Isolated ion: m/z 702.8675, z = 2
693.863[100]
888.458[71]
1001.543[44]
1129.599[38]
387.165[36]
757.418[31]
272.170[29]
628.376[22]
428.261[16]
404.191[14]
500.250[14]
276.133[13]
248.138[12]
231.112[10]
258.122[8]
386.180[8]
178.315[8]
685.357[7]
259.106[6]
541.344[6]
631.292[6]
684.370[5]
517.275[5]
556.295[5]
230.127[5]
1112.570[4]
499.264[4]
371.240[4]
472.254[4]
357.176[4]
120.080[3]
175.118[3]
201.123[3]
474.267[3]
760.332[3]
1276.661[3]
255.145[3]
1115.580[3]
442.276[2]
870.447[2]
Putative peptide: QFQIMESIGVPR
Conf.: 0.99
PTMs: none
Molecular formula: C62H101N17O18S
Monoisotopic mass: 1403.7231 Da
Error: -1.9 ppm
Bond coverage: 11 of 11
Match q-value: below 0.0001
Order taken from the database: none
Ion assignments:
693.863[100] prec-H2O++
888.458[71] y8+
1001.543[44] y9+
1129.599[38] y10+
387.165[36] b3-NH3+
757.418[31] y7+
272.170[29] y2+
628.376[22] y6+
428.261[16] y4+
404.191[14] b3+
500.250[14] b4-NH3+
276.133[13] b2+
248.138[12] a2+
231.112[10] unassigned
258.122[8] b2-H2O+
386.180[8] b3-H2O+
178.315[8] unassigned
685.357[7] unassigned
259.106[6] b2-NH3+
541.344[6] y5+
631.292[6] b5-NH3+
684.370[5] unassigned
517.275[5] b4+
556.295[5] y10-H2O++
230.127[5] unassigned
1112.570[4] y10-NH3+
499.264[4] b4-H2O+
371.240[4] y3+
472.254[4] unassigned
357.176[4] unassigned
120.080[3] immonium F
175.118[3] y1+
201.123[3] int(SI)
474.267[3] unassigned
760.332[3] b6-NH3+
1276.661[3] y11+
255.145[3] y2-NH3+
1115.580[3] unassigned
442.276[2] unassigned
870.447[2] y8-H2O+

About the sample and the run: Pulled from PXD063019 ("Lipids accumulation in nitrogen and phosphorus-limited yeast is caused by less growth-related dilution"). Organisms in this study: Yarrowia lipolytica and Rhodotorula toruloides. Sample conditions: strain: IFO0880; material: cells; method: label-free data-dependent acquisition, Orbitrap Fusion Lumos. Protease used: trypsin. MS/MS fragmentation: HCD.